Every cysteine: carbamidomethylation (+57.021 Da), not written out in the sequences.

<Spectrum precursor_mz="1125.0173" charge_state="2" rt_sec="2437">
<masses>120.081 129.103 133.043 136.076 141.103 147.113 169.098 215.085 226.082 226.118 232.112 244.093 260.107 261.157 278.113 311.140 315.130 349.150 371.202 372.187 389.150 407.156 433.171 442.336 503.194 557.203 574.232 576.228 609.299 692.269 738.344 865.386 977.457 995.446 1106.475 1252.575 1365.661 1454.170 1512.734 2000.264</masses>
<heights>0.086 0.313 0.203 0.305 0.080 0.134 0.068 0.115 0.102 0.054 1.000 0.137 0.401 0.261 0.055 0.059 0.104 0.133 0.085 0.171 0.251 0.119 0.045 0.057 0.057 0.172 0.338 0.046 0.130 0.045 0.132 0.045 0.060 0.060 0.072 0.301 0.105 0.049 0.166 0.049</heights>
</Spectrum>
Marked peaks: y1 147.113 | y2 261.157 | y5 609.299 | y6 738.344 | y8 995.446 | y10 1252.575 | y11 1365.661 | y12 1512.734 | b2 260.107 | b3 389.150 | b4 503.194 | b5 574.232 | y1-H2O 129.103 | y3-H2O 371.202 | y3-NH3 372.187 | y9-H2O 1106.475 | b5-NH3 557.203 | a1 133.043 | a2 232.112 | EN-H2O internal 226.082 | EN internal 244.093 | YF internal 311.140 | ENA internal 315.130 | NAY internal 349.150 | immonium F 120.081 | immonium Y 136.076
Proposed peptides:
  CVENAYFIKEQEEGYQNK, probability 99%
Theoretical neutral mass: 2248.0106 Da
Backbone bonds with an ion: 12 of 17
From protein: Tyrosine phenol-lyase (tpl, A0A0B7GY79)
Position in protein: 224-241
Residues whose order the peaks leave open: C1-V2, K9-E10, Q11-E12, G14-Q16

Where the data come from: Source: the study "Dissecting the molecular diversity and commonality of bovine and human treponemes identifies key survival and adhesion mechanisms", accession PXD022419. Sample details: material: cell pellet. Proteins were digested with trypsin. The data come from Q Exactive.